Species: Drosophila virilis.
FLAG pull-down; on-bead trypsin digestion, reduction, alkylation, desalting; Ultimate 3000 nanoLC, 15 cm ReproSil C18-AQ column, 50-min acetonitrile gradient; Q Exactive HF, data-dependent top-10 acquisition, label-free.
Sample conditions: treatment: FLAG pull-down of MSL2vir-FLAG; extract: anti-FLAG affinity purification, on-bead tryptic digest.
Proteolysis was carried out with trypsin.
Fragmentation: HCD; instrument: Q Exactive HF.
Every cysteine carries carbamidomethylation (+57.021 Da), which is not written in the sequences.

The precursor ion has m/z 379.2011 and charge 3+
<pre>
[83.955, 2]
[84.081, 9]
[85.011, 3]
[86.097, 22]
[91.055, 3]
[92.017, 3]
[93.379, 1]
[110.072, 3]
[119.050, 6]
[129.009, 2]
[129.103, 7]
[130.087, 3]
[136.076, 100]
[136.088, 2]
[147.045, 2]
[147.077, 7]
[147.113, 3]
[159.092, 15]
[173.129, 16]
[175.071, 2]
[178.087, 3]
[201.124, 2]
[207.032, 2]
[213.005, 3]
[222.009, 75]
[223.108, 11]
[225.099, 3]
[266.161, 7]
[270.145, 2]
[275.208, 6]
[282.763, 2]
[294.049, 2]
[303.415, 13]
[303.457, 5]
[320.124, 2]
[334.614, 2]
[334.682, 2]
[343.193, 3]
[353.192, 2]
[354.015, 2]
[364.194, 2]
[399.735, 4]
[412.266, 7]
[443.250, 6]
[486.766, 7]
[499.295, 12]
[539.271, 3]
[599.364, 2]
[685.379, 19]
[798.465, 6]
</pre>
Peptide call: YSSLWSHKK, 99%
Mods: none
Chemical formula: C53H78N14O14
Matched intensity: 68%
Bonds covered: 8 of 8
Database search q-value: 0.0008
Protein match: Uncharacterized protein, isoform A (Dvir\GJ15143, B4LQS8)
Protein positions: 395-403
Species: Drosophila virilis
Neutral mass: 1134.581 Da
Order not shown by the fragments: none
Peak labels:
mz,ion
84.08,immonium K-NH3
86.10,immonium L/I
110.07,immonium H
129.10,y1-H2O+
130.09,y1-NH3+
136.08,immonium Y
147.08,int(SS-CO)
147.11,y1+
159.09,immonium W
173.13,int(SL-CO)
175.07,int(SS)
201.12,int(SL)
223.11,a2+
225.10,int(SH)
266.16,int(HK)
275.21,y2+
320.12,b3-H2O+
334.68,y5-NH3++
343.19,y5++
353.19,int(SHK)
399.74,y6++
412.27,y3+
443.25,y7++
486.77,y8++
499.30,y4+
539.27,int(WSHK)
685.38,y5+
798.47,y6+